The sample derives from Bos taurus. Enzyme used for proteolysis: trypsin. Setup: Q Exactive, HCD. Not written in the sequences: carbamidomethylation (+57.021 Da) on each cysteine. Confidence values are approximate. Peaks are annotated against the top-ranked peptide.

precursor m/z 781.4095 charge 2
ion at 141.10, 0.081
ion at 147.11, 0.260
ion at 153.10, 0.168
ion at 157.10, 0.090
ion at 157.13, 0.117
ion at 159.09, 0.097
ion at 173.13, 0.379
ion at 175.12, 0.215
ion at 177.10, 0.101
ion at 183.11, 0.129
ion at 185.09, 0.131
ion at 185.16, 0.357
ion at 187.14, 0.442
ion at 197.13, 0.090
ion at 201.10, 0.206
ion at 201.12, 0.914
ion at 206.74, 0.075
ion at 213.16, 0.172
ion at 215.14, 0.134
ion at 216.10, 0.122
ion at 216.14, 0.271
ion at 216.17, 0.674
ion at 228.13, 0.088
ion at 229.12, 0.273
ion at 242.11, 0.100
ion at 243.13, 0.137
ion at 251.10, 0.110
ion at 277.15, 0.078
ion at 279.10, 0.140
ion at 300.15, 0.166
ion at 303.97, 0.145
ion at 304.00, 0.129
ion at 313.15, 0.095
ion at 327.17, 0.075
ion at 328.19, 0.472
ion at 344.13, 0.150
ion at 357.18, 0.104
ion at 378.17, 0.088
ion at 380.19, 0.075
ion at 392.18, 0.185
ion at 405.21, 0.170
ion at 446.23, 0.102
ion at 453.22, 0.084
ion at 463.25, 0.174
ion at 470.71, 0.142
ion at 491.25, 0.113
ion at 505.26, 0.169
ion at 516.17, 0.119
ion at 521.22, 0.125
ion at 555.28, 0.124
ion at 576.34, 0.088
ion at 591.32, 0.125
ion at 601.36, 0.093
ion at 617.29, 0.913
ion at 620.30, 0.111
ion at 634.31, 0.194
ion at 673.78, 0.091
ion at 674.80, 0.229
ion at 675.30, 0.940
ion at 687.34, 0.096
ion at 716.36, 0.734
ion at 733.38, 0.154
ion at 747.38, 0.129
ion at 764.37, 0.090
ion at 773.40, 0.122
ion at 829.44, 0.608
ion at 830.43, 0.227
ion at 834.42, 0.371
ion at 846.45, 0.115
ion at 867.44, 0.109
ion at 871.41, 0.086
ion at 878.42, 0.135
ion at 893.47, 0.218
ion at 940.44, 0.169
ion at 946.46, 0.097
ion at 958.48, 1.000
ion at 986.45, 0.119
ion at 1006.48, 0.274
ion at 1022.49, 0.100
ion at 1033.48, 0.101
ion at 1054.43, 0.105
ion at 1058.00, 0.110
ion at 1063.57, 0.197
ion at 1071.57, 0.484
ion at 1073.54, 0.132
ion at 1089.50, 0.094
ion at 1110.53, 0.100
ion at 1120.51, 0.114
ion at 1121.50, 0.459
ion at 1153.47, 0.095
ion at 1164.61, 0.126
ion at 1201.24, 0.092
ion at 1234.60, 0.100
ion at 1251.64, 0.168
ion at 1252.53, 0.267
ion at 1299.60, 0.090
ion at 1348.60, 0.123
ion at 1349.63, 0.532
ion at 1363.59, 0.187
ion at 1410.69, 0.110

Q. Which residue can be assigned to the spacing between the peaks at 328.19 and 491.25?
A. Gap: 163.06 | Match: tyrosine (Y) | Residue mass: 163.06

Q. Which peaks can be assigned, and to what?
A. 175.12 = y1 | 185.16 = a2 | 213.16 = b2 | 328.19 = b3 | 378.17 = internal VDY | 392.18 = internal DYL | 405.21 = y3 | 491.25 = b4 | 617.29 = y5 | 716.36 = y6 | 733.38 = b6 | 829.44 = y7 | 846.45 = b7 | 958.48 = y8 | 1071.57 = y9

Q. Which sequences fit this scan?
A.
* LVDYLEIVPDTER | secure, 99%

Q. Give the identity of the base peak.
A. m/z 958.48 corresponds to y8, i.e. the last 8 residues (EIVPDTER), charge 1+.